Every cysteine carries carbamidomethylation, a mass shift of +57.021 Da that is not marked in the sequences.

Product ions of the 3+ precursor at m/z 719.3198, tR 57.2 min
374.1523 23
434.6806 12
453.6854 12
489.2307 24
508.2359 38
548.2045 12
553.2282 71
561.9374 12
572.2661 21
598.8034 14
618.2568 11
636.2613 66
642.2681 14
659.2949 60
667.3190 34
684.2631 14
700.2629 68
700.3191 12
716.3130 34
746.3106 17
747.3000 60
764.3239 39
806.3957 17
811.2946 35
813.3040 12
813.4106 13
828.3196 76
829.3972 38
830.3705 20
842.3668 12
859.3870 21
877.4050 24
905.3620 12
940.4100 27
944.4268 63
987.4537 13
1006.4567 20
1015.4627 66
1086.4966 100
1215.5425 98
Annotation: y5 = 553.2282, y6 = 700.2629, y7 = 828.3196, b5 = 659.2949, b6 = 716.3130, b7 = 829.3972, b8 = 944.4268, b9 = 1015.4627, b9^2 = 508.2359, b10 = 1086.4966, b11 = 1215.5425, y5-CH4SO = 489.2307, y6-CH4SO = 636.2613, y7-CH4SO = 764.3239, y7-NH3 = 811.2946, y8-CH4SO = 877.4050, b5-NH3 = 642.2681
Best hit: NYMHIGIDAAELQM[Oxidation]GDSM[Oxidation]K
Posterior probability: 0.99
Modifications: oxidation on M14 and oxidation on M18; Calculated monoisotopic mass: 2154.9384 Da; Precursor mass error: -0.4 ppm; Explained intensity: 68%; Bonds covered: 10 of 18; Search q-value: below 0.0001; Source protein: Complement C3-like (LOC113097363, A0A6P6PBH0); Position in protein: 452-470; Observed mass: 2154.938 Da

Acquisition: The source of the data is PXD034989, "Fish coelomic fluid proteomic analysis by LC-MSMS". Enzyme used for proteolysis: trypsin. For these measurements the instrument was timsTOF Pro.